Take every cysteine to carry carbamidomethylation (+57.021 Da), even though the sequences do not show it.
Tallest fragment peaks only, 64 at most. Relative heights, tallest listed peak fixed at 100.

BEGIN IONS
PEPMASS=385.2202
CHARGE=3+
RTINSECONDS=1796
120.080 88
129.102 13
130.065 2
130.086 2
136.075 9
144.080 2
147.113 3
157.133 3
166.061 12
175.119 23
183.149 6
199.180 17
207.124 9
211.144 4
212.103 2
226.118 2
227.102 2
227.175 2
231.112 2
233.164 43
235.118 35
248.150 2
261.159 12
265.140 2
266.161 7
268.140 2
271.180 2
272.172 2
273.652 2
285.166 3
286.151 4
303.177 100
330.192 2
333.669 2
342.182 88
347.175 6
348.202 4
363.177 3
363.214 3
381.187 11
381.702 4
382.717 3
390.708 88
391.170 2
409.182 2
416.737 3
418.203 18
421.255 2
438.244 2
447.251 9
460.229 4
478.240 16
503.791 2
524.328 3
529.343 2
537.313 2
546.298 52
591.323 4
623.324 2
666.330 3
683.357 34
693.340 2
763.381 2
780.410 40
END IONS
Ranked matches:
#1 FLLPHKDQR [99%]
Formula: C53H84N16O13 | From protein: FACT complex subunit SSRP1 (SSRP1, Q08945) | Protein positions: 243-251 | Protein's organism: Homo sapiens | Residues the ladder does not order: none
Assigned peaks:
| m/z | ion |
|---|---|
| 120.080 | imm. F |
| 175.119 | y1 |
| 183.149 | int LP-28 |
| 199.180 | int LL-28 |
| 207.124 | int PH-28 |
| 211.144 | int LP |
| 227.175 | int LL |
| 233.164 | a2 |
| 235.118 | int PH |
| 261.159 | b2 |
| 265.140 | y4-17^2+ |
| 266.161 | int HK |
| 273.652 | y4^2+ |
| 285.166 | y2-18 |
| 286.151 | y2-17 |
| 303.177 | y2 |
| 333.669 | y5-17^2+ |
| 342.182 | y5^2+ |
| 348.202 | int LPH |
| 363.214 | int PHK |
| 381.187 | int HKD |
| 381.702 | y6-18^2+ |
| 390.708 | y6^2+ |
| 418.203 | y3 |
| 438.244 | y7-18^2+ |
| 447.251 | y7^2+ |
| 478.240 | int PHKD |
| 503.791 | y8^2+ |
| 546.298 | y4 |
| 666.330 | y5-17 |
| 683.357 | y5 |
| 763.381 | y6-17 |
| 780.410 | y6 |

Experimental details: The origin of the sample is Homo sapiens. Conditions of this sample: clinical group: histologically normal; time: fetal; material: testis; extract: basic reversed-phase peptide fractionation; method: basic reversed-phase fractionation, LTQ Orbitrap Elite; fraction: 03. Tandem mass spectra were obtained by HCD.